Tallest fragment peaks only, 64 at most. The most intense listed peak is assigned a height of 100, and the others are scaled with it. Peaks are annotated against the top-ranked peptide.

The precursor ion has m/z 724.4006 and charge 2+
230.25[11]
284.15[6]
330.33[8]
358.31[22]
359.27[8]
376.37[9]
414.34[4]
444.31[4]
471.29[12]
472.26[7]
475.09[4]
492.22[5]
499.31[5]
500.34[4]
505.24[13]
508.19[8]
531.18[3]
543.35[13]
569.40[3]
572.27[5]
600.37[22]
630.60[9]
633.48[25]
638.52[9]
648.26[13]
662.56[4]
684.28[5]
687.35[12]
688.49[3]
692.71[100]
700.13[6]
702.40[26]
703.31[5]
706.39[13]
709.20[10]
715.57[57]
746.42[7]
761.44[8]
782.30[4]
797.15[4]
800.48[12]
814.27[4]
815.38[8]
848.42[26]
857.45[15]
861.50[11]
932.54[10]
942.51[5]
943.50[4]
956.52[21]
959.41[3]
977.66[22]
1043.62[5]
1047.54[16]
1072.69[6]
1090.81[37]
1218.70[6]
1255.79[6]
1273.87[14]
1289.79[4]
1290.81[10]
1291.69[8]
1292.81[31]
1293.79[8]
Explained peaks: 330.33: a(1) | 358.31: b(1) | 471.29: b(2) | 492.22: y(4) | 572.27: a(3) | 600.37: b(3) | 648.26: y(6) | 687.35: b(4) | 688.49: b(4)+i | 715.57: precursor-H2O(2+) | 761.44: y(7) | 800.48: b(5) | 848.42: y(8) | 857.45: b(6) | 956.52: b(7) | 959.41: y(9)-H2O | 977.66: y(9) | 1043.62: b(8) | 1072.69: y(10)-H2O | 1090.81: y(10) | 1255.79: b(10)-H2O
Peptide call: [TMT6plex]-QLESLGVSTER
Assignment confidence: 0.99
Molecular formula: C58[13C]4H107N16[15N]O22; Calculated monoisotopic mass: 1446.7881 Da; Precursor error: -1.0 ppm; Matched intensity: 41%; Backbone bonds with an ion: 8 of 10; Protein: Exocyst complex component Sec6 (PAPYR_9640, A0ABQ8UBJ6); Position in protein: 309-319; Taxon: Paratrimastix pyriformis

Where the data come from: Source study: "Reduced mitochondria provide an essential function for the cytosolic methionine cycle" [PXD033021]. This one is from Paratrimastix pyriformis. Sample conditions: material: cells; tmt channels: differential centrifugation subcellular fractions (LOPIT). Proteins were cut into peptides with trypsin. Recorded with CID fragmentation (instrument: Orbitrap Fusion). Low-resolution MS/MS; allow 0.5 m/z on fragment masses.